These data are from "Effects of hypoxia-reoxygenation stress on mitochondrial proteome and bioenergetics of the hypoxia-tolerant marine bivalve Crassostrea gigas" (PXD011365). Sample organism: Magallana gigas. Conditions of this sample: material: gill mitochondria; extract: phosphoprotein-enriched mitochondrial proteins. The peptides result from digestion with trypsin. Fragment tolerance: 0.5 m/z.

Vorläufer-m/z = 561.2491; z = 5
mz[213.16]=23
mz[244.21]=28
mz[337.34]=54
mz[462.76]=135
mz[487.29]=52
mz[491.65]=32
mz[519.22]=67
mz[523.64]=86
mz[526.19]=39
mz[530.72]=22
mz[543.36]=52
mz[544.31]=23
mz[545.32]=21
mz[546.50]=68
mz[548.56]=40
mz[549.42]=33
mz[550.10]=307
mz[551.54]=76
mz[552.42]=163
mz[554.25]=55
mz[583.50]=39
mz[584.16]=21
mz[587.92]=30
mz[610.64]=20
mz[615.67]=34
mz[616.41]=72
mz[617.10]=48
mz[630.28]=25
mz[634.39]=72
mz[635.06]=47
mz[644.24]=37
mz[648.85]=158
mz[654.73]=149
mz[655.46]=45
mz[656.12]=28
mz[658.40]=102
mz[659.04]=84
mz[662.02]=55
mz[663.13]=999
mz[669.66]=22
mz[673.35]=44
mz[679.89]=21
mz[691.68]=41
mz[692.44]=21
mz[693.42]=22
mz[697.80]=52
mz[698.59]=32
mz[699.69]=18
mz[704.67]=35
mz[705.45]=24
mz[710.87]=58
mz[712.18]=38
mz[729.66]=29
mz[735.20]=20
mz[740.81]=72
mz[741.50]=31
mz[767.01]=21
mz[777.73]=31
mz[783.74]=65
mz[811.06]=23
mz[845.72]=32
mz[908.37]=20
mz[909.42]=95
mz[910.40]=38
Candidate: GPGGGEQEEDGEKKEEGEGTEGEDKPK, 99%
Molecular formula: C112H176N32O52
Calculated monoisotopic mass: 2801.2111 Da
Matched intensity: 10%
Bond coverage: 4 of 26
Precursor neutral mass: 2801.209 Da
Residues the ladder does not order: G1-E8, D10-E21, G22-E23, D24-K27
Ions assigned:
mz[213.16]=23 <?>
mz[244.21]=28 <?>
mz[337.34]=54 <?>
mz[462.76]=135 <?>
mz[487.29]=52 <y4>
mz[491.65]=32 <?>
mz[519.22]=67 <?>
mz[523.64]=86 <?>
mz[526.19]=39 <?>
mz[530.72]=22 <?>
mz[543.36]=52 <?>
mz[544.31]=23 <?>
mz[545.32]=21 <?>
mz[546.50]=68 <?>
mz[548.56]=40 <?>
mz[549.42]=33 <?>
mz[550.10]=307 <?>
mz[551.54]=76 <?>
mz[552.42]=163 <?>
mz[554.25]=55 <?>
mz[583.50]=39 <?>
mz[584.16]=21 <?>
mz[587.92]=30 <?>
mz[610.64]=20 <?>
mz[615.67]=34 <?>
mz[616.41]=72 <?>
mz[617.10]=48 <?>
mz[630.28]=25 <?>
mz[634.39]=72 <?>
mz[635.06]=47 <?>
mz[644.24]=37 <?>
mz[648.85]=158 <y18-H2O³⁺>
mz[654.73]=149 <y18³⁺>
mz[655.46]=45 <?>
mz[656.12]=28 <?>
mz[658.40]=102 <?>
mz[659.04]=84 <?>
mz[662.02]=55 <?>
mz[663.13]=999 <?>
mz[669.66]=22 <?>
mz[673.35]=44 <y6>
mz[679.89]=21 <?>
mz[691.68]=41 <?>
mz[692.44]=21 <?>
mz[693.42]=22 <?>
mz[697.80]=52 <?>
mz[698.59]=32 <?>
mz[699.69]=18 <?>
mz[704.67]=35 <?>
mz[705.45]=24 <?>
mz[710.87]=58 <?>
mz[712.18]=38 <b8>
mz[729.66]=29 <?>
mz[735.20]=20 <?>
mz[740.81]=72 <?>
mz[741.50]=31 <?>
mz[767.01]=21 <?>
mz[777.73]=31 <?>
mz[783.74]=65 <?>
mz[811.06]=23 <?>
mz[845.72]=32 <?>
mz[908.37]=20 <?>
mz[909.42]=95 <?>
mz[910.40]=38 <?>